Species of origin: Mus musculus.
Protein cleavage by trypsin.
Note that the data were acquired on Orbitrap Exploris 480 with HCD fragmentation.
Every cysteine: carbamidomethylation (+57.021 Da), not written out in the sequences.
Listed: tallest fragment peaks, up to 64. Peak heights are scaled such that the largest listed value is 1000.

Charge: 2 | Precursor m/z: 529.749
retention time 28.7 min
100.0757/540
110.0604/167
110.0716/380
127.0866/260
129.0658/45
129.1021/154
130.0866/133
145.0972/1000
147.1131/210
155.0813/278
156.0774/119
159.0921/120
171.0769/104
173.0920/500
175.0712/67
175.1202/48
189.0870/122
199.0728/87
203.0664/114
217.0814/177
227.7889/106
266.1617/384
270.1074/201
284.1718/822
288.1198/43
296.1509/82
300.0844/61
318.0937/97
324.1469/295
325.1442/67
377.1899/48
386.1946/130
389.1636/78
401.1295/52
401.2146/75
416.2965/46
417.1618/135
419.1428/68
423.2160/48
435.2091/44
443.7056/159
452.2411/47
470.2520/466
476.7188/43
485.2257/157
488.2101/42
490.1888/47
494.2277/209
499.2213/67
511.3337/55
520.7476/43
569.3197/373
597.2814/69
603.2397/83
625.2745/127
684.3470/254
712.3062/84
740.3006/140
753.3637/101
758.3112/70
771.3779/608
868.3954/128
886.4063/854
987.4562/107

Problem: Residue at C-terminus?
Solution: That is lysine (K).

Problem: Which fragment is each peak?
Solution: 110.0716 is imm(H) | 129.1021 is y1-H2O | 130.0866 is y1-NH3 | 145.0972 is a2 | 147.1131 is y1 | 155.0813 is b2-H2O | 159.0921 is imm(W) | 173.0920 is b2 | 175.0712 is internal DS-CO | 189.0870 is internal TD-CO | 199.0728 is internal TD-H2O | 203.0664 is internal DS | 217.0814 is internal TD | 266.1617 is y2-H2O | 270.1074 is b3-H2O | 284.1718 is y2 | 288.1198 is b3 | 296.1509 is internal WH-CO | 300.0844 is internal DSD-H2O | 318.0937 is internal DSD | 324.1469 is internal WH | 377.1899 is y6-H2O(2+) | 386.1946 is y6(2+) | 417.1618 is internal DSDV | 419.1428 is internal TDSD | 423.2160 is internal VWH | 443.7056 is y7(2+) | 452.2411 is y3-H2O | 470.2520 is y3 | 485.2257 is y8-H2O(2+) | 494.2277 is y8(2+) | 520.7476 is p-H2O(2+) | 569.3197 is y4 | 684.3470 is y5 | 753.3637 is y6-H2O | 771.3779 is y6 | 868.3954 is y7-H2O | 886.4063 is y7 | 987.4562 is y8

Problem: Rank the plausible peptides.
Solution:
1. ATDSDVWHK	0.99